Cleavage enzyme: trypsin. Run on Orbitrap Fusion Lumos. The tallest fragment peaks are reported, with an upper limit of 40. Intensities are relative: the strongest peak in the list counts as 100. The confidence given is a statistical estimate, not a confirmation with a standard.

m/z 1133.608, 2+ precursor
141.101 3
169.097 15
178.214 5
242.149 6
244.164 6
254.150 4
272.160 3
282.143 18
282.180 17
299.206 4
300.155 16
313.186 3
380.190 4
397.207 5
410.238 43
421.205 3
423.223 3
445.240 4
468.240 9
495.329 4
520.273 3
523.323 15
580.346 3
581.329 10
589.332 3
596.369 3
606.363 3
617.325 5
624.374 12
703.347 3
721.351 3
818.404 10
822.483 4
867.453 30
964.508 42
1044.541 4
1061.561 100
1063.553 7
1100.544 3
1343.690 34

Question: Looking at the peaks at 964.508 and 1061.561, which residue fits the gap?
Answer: A gap of 97.053 fits proline (P), residue mass 97.053.

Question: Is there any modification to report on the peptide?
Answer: Yes, the peptide bears acetylation on the N-terminus.

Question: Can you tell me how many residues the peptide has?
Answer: Residues: 22.

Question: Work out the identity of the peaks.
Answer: 244.164 (y2 +PK), 445.240 (y4 +SN), 867.453 (y8), 964.508 (y9 +P), 1061.561 (y10 +P), 1343.690 (y13 +PAN), 300.155 (b3 +(ac)-ASV), 397.207 (b4 +P), 468.240 (b5 +A), 581.329 (b6 +L), 1044.541 (y10-17), 282.143 (b3-18), 272.160 (a3), 141.101 (int PA-28), 169.097 (int PA), 242.149 (int LQ), 282.180 (int PAL), 313.186 (int ALQ), 380.190 (int PANP), 410.238 (int PALQ), 421.205 (int PPPE), 423.223 (int PPEV), 520.273 (int PPPEV), 523.323 (int PALQL), 617.325 (int PPPPEV), 624.374 (int PALQLT)

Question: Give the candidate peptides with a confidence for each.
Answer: (ac)-ASVPALQLTPANPPPPEVSNPK [almost certain, 99%]

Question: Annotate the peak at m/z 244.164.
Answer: m/z 244.164, ion y2, the last 2 residues (PK), charge 1+.

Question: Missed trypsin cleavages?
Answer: There are none.